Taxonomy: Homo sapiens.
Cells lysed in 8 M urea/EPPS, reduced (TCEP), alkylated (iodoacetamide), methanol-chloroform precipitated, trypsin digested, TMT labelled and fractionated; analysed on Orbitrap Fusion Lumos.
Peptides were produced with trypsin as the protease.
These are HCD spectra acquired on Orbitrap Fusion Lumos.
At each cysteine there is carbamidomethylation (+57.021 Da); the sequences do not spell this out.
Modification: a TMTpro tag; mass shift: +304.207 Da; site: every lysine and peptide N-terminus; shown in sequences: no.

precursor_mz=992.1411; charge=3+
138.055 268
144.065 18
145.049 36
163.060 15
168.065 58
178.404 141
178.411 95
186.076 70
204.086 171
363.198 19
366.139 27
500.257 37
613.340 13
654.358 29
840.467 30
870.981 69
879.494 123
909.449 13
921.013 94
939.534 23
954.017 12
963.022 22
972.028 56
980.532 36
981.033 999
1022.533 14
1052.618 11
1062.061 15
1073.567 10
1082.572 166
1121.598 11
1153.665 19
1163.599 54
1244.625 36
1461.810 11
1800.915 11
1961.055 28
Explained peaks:
138.055	ox HexNAc fragment
144.065	ox HexNAc fragment
168.065	ox HexNAc-2H2O
186.076	ox HexNAc-H2O
204.086	ox HexNAc
363.198	y3
366.139	ox HexHexNAc
500.257	y4
613.340	y5
654.358	Y1^3
840.467	y7
879.494	Y0^2
939.534	y8
981.033	Y1^2
1052.618	y9
1082.572	Y2^2
1153.665	y10
1163.599	Y3^2
1244.625	Y4^2
1961.055	Y1
Candidate sequences:
1. GN(+1216.42)ETIVNLIHSTR (very likely, 90%)
Modifications: an N-glycan of composition HexNAc2Hex5 on N2
Elemental formula: C115[13C]7H205N23[15N]2O59
Backbone bonds with an ion: 7 of 12
Organism: Homo sapiens
Neutral mass: 2973.401 Da